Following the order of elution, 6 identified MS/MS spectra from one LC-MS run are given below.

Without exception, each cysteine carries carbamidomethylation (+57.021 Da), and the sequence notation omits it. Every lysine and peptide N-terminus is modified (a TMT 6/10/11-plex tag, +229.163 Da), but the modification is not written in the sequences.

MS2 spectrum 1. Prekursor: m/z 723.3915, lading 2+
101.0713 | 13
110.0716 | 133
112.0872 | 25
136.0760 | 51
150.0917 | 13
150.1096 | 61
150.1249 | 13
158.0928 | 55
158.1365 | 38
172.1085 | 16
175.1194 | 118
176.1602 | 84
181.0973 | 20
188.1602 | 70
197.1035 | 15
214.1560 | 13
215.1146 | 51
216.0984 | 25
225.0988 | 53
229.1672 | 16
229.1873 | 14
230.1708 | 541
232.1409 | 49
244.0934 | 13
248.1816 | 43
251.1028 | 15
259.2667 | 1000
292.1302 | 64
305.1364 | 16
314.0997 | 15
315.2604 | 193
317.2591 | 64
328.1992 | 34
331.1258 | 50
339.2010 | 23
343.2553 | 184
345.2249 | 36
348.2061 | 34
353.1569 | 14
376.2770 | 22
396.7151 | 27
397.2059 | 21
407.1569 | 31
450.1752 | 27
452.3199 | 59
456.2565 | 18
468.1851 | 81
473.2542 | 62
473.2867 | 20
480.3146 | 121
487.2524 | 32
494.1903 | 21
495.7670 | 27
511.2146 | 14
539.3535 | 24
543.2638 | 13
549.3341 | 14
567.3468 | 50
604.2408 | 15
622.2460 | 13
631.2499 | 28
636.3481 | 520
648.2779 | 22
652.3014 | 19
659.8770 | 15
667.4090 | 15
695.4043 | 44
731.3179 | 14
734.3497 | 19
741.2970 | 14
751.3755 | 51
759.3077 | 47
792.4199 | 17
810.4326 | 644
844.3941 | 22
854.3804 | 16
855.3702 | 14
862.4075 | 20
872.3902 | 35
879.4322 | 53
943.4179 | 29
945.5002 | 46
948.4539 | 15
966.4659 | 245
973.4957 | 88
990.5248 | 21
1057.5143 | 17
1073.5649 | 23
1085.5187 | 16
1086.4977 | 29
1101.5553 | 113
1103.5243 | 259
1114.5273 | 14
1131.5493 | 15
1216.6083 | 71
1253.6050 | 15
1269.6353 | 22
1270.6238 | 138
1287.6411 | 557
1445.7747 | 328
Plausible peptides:
1. LHSQDYQIGR: 99%
Modified residues: only the fixed ones
Molecular formula: C60[13C]4H101N18[15N]O19
Share of listed intensity explained: 62%
Organism: Bacillus subtilis
Neutral mass: 1444.768 Da
Annotation: {"101.07": "imm Q", "110.07": "imm H", "112.09": "imm R-NH3", "136.08": "imm Y", "158.09": "y1-NH3", "175.12": "y1", "197.10": "int. HS-CO", "215.11": "y2-NH3", "216.10": "int. SQ", "225.10": "int. HS", "230.17": "whole tag", "232.14": "y2", "244.09": "int. QD", "292.13": "int. YQ", "315.26": "a1", "328.20": "y3-NH3", "331.13": "int. SQD", "343.26": "b1", "345.22": "y3", "353.16": "int. HSQ", "396.72": "b5-H2O²⁺", "397.21": "b5-NH3²⁺", "407.16": "int. QDY", "452.32": "a2", "456.26": "y4-NH3", "468.19": "int. HSQD", "473.29": "y4", "480.31": "b2", "487.25": "b6²⁺", "494.19": "int. SQDY", "539.35": "a3", "543.26": "y9-H2O²⁺", "549.33": "b3-H2O", "567.35": "b3", "636.35": "y5", "667.41": "a4", "695.40": "b4", "734.35": "y6-NH3", "751.38": "y6", "792.42": "b5-H2O", "810.43": "b5", "862.41": "y7-NH3", "879.43": "y7", "945.50": "a6", "948.45": "y8-H2O", "966.47": "y8", "973.50": "b6", "1073.56": "a7", "1085.52": "y9-H2O", "1086.50": "y9-NH3", "1101.56": "b7", "1103.52": "y9", "1445.77": "p"}

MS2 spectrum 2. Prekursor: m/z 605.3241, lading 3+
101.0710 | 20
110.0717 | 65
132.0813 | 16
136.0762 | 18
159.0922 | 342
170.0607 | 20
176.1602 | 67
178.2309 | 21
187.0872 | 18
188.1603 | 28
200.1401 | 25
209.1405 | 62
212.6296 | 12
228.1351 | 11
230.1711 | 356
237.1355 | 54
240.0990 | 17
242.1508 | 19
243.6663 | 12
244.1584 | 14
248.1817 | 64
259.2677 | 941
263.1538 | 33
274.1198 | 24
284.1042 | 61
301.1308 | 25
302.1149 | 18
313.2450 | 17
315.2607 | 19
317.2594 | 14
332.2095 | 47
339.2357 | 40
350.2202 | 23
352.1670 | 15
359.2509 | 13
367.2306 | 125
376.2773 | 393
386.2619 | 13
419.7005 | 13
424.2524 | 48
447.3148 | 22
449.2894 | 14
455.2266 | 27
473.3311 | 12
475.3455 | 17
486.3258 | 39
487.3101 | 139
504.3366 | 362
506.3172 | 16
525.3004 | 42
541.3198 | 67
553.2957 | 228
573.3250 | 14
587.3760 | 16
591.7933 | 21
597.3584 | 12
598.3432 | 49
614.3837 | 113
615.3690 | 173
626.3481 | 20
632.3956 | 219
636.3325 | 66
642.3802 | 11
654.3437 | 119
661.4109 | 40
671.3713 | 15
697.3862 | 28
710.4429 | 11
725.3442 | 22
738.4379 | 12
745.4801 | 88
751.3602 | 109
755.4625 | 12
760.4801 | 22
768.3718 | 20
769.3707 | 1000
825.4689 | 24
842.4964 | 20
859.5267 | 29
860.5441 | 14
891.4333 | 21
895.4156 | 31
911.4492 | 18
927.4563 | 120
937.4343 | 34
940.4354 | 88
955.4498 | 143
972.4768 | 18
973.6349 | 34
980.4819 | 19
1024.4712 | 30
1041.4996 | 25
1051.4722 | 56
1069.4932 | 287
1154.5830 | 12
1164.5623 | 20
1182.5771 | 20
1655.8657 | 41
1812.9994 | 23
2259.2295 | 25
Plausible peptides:
1. HGETDWNLQQK: 99%
Modified residues: only the fixed ones
Molecular formula: C74[13C]8H126N20[15N]2O24
Share of listed intensity explained: 67%
Organism: Bacillus subtilis
Neutral mass: 1812.950 Da
Annotation: {"101.07": "imm Q", "110.07": "imm H", "159.09": "imm W", "200.14": "int. NL-CO", "212.63": "b2²⁺", "228.14": "int. NL", "230.17": "whole tag", "242.15": "int. LQ", "244.16": "y2-NH3²⁺", "274.12": "int. DW-CO", "301.13": "int. WN", "302.11": "int. DW", "339.24": "a1", "359.25": "y1-NH3", "367.23": "b1", "376.28": "y1", "424.25": "b2", "486.33": "y2-H2O", "487.31": "y2-NH3", "504.34": "y2", "525.30": "a3", "553.30": "b3", "591.79": "b8²⁺", "614.38": "y3-H2O", "615.37": "y3-NH3", "626.35": "a4", "632.40": "y3", "636.33": "b4-H2O", "654.34": "b4", "745.48": "y4", "751.36": "b5-H2O", "769.37": "b5", "842.50": "y5-NH3", "859.53": "y5", "927.46": "a6", "937.43": "b6-H2O", "955.45": "b6", "1041.50": "a7", "1069.49": "b7", "1154.58": "a8", "1164.56": "b8-H2O", "1182.58": "b8"}

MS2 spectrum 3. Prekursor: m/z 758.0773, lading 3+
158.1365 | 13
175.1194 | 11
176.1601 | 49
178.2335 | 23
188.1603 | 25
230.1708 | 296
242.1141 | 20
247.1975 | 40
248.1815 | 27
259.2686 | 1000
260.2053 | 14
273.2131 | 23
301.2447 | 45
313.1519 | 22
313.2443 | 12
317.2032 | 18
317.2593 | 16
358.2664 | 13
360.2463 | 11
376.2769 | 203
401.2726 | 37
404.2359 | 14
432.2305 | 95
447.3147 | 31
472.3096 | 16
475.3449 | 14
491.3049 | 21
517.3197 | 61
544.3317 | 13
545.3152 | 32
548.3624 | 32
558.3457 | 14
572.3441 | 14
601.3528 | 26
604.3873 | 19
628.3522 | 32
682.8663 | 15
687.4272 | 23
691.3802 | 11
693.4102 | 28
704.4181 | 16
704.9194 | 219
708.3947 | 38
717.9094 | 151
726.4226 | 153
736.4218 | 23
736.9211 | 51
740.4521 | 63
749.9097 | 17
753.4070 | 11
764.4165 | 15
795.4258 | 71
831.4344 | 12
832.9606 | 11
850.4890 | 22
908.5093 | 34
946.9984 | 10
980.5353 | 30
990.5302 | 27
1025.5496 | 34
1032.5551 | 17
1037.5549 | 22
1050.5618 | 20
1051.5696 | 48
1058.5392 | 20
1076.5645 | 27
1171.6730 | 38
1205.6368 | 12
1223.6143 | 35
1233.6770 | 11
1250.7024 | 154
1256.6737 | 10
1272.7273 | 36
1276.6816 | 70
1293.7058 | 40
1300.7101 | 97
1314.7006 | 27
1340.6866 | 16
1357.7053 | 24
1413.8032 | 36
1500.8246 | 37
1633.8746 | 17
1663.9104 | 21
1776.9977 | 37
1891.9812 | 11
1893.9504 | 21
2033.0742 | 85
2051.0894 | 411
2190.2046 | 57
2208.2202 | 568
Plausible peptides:
1. SDIM(ox)KGEEISCTAK: 90%
Modified residues: oxidation on M4
Molecular formula: C87[13C]12H169N20[15N]3O32S2
Share of listed intensity explained: 22%
Organism: Bacillus subtilis
Neutral mass: 2271.210 Da
Annotation: {"230.17": "whole tag", "317.20": "b1", "358.27": "y1-H2O", "376.28": "y1", "404.24": "a2", "432.23": "b2", "447.31": "y2", "517.32": "a3", "545.32": "b3", "548.36": "y3", "628.35": "b4-CH4SO", "682.87": "b8²⁺", "708.39": "y4", "795.43": "y5", "908.51": "y6", "1037.55": "y7", "1171.67": "b7-CH4SO", "1223.61": "y9", "1413.80": "b9-CH4SO", "1663.91": "y11-CH4SO", "1777.00": "y12-CH4SO"}

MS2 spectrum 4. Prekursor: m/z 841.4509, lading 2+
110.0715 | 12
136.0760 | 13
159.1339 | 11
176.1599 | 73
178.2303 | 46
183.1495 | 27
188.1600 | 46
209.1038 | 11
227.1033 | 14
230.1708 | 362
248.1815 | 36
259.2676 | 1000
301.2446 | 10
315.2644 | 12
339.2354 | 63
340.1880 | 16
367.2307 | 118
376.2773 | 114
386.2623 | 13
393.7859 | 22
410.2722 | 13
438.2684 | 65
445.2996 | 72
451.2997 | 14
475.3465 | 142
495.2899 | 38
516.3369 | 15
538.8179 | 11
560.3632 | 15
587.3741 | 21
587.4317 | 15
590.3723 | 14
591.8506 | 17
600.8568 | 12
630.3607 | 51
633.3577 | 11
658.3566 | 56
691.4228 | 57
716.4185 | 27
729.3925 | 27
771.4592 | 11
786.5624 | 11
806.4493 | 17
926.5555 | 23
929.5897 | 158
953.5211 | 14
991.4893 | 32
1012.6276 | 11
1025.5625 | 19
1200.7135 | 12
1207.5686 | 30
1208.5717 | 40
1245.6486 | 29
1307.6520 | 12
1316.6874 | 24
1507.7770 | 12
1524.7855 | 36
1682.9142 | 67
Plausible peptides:
1. HAGYAFDTDVK: 99%
Modified residues: only the fixed ones
Molecular formula: C71[13C]8H118N16[15N]2O22
Share of listed intensity explained: 39%
Organism: Bacillus subtilis
Neutral mass: 1680.887 Da
Annotation: {"110.07": "imm H", "136.08": "imm Y", "230.17": "whole tag", "339.24": "a1", "367.23": "b1", "376.28": "y1", "410.27": "a2", "438.27": "b2", "475.35": "y2", "495.29": "b3", "590.37": "y3", "630.36": "a4", "658.36": "b4", "691.42": "y4", "729.39": "b5", "806.45": "y5", "953.52": "y6", "991.49": "b7", "1207.57": "b9", "1208.57": "b9 13C"}

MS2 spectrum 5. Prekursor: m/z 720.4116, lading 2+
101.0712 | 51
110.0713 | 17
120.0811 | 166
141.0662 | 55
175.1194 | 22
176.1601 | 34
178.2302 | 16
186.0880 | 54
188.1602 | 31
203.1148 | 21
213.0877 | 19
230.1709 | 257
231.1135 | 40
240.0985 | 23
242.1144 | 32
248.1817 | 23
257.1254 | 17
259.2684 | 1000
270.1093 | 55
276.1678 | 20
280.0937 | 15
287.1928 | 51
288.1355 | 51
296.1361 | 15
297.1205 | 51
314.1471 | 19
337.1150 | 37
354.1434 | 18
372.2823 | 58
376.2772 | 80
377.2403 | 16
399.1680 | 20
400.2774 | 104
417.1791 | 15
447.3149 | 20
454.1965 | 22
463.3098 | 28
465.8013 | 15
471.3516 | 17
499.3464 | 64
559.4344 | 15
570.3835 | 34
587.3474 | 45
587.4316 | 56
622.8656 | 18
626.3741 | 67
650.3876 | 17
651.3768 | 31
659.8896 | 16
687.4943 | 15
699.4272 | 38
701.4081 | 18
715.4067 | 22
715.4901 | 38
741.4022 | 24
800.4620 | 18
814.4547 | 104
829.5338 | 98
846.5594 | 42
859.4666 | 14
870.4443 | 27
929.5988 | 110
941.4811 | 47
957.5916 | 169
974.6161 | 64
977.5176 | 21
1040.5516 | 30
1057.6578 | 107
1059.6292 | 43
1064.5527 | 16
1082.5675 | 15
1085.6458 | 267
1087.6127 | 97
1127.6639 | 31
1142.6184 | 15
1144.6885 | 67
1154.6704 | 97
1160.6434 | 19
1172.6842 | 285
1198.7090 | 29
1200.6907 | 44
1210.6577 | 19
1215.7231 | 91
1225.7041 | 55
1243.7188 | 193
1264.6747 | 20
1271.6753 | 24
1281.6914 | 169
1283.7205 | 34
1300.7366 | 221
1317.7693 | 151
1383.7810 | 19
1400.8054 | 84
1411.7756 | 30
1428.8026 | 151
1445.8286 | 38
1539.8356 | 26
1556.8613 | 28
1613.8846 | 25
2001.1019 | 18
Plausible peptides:
1. GLVAEDYSK: 90%
Modified residues: only the fixed ones
Molecular formula: C59[13C]8H108N12[15N]2O20
Share of listed intensity explained: 17%
Organism: Bacillus subtilis
Neutral mass: 1438.809 Da
Annotation: {"230.17": "whole tag", "287.19": "b1", "372.28": "a2", "376.28": "y1", "400.28": "b2", "463.31": "y2", "471.35": "a3", "499.35": "b3", "570.38": "b4", "626.37": "y3", "699.43": "b5", "741.40": "y4", "814.45": "b6", "870.44": "y5", "941.48": "y6", "977.52": "b7", "1040.55": "y7", "1064.55": "b8"}

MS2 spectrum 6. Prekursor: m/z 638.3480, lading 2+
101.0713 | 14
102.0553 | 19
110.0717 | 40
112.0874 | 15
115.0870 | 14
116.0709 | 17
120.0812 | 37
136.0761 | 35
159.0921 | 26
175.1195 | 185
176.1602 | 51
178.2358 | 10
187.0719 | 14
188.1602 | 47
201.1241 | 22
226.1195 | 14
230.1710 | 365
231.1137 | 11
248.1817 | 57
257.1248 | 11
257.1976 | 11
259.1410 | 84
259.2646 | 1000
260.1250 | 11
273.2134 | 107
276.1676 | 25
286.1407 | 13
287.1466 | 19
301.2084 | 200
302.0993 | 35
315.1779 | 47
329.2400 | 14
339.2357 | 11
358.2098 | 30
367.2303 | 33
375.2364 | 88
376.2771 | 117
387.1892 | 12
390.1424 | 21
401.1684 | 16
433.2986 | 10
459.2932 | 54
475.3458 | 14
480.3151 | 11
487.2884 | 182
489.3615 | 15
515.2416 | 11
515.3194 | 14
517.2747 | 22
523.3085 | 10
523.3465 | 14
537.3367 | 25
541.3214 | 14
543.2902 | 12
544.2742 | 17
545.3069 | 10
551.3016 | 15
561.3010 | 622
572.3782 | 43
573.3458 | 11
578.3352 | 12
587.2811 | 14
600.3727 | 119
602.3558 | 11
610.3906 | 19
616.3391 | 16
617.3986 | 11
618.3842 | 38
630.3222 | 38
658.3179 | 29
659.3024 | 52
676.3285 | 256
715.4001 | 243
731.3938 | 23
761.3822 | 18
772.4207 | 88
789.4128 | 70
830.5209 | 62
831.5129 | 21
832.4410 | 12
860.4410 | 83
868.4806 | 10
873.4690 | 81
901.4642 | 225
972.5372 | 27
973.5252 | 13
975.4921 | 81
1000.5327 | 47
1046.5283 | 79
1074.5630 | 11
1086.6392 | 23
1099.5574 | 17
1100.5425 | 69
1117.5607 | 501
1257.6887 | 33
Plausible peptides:
1. WVSEELQR: 90%
Modified residues: only the fixed ones
Molecular formula: C54[13C]4H91N14[15N]O17
Share of listed intensity explained: 12%
Organism: Bacillus subtilis
Neutral mass: 1274.681 Da
Annotation: {"101.07": "imm Q", "102.06": "imm E", "112.09": "imm R-NH3", "159.09": "imm W", "175.12": "y1", "230.17": "whole tag", "515.32": "b2", "545.31": "y4", "602.36": "b3", "731.39": "b4", "761.38": "y6", "832.44": "a5", "860.44": "b5", "973.53": "b6"}

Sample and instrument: The sample is from Bacillus subtilis PY79. Digestion: trypsin. What were the spectra measured on? Orbitrap Fusion.